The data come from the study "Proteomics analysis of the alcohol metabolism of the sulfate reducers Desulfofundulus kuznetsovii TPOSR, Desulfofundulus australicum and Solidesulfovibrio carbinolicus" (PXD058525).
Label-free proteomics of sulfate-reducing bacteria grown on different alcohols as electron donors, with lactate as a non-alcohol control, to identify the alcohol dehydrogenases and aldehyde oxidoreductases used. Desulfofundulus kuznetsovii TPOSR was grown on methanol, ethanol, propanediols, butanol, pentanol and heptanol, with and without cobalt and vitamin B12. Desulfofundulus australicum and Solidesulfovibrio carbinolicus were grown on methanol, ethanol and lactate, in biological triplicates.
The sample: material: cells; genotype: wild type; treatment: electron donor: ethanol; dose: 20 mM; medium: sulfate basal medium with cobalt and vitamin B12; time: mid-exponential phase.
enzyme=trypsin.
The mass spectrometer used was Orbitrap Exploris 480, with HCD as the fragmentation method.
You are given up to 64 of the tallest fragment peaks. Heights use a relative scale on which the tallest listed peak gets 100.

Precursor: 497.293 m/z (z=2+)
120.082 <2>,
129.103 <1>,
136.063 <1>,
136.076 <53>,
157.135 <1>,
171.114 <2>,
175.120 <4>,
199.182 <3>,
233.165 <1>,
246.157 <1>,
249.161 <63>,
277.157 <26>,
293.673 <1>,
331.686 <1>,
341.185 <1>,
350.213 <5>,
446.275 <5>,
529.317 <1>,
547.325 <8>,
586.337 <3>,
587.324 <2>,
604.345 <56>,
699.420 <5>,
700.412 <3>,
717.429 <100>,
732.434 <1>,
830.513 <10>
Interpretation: YLLGTSIAR
Estimated confidence: 0.99
Alternatives: none close
Formula: C45H76N12O13; Calculated monoisotopic mass: 992.5655 Da; Explained intensity: 96%; Backbone bonds with an ion: 7 of 8; Precursor neutral mass: 992.571 Da
Peaks accounted for:
717.43	y7
249.16	a2
604.35	y6
136.08	immonium Y
277.16	b2
830.51	y8
547.33	y5
699.42	y7-18
446.28	y4
350.21	y7-18^2
175.12	y1
586.34	y6-18
587.32	y6-17
171.11	internal LG
293.67	y6-18^2
529.32	y5-18
246.16	y2